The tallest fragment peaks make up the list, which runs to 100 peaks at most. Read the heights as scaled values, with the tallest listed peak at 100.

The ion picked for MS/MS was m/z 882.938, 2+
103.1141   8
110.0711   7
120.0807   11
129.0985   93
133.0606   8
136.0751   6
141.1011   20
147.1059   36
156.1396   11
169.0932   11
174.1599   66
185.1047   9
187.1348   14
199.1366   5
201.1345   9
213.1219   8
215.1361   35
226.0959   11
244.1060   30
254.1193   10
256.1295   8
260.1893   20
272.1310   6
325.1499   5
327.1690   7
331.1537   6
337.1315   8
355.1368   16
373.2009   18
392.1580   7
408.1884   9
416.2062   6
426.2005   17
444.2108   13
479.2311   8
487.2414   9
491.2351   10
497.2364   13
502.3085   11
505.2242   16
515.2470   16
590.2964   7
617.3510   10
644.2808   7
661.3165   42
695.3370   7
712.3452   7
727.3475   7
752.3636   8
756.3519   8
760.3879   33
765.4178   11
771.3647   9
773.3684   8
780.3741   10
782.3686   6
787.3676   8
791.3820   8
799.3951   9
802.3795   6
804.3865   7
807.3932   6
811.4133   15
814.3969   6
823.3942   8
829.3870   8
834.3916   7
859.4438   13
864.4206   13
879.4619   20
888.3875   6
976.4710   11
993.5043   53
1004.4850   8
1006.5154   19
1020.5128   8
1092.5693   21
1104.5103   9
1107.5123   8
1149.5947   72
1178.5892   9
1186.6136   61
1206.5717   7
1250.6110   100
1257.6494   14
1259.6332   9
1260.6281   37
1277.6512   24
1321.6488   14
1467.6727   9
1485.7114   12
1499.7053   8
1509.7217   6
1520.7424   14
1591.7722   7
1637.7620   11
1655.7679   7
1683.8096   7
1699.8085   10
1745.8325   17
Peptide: APSSTAPM(ox)FVVGVNEDK
Confidence: more likely than not
Could also be: APSSTAP(ox)MFVVGVNEDK - less likely
Localization is not certain.
Explained peaks (top candidate): 505.2242 -> y(4) | 661.3165 -> y(6) +GV | 760.3879 -> y(7) +V | 859.4438 -> y(8) +V | 1006.5154 -> y(9) +F | 1250.6110 -> y(11) +PM(ox) | 1321.6488 -> y(12) +A | 1509.7217 -> y(14) +ST | 256.1295 -> b(3) +APS | 444.2108 -> b(5) +ST | 515.2470 -> b(6) +A | 1260.6281 -> b(13) | 644.2808 -> y(6)-NH3 | 1186.6136 -> y(11)-CH4SO | 1257.6494 -> y(12)-CH4SO | 325.1499 -> b(4)-H2O | 426.2005 -> b(5)-H2O | 497.2364 -> b(6)-H2O | 695.3370 -> b(8)-CH4SO | 888.3875 -> b(9)-H2O | 1485.7114 -> b(15)-H2O | 141.1011 -> a(2) | 491.2351 -> internal-PM(ox)FV | 120.0807 -> F immonium

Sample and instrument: Digested with trypsin.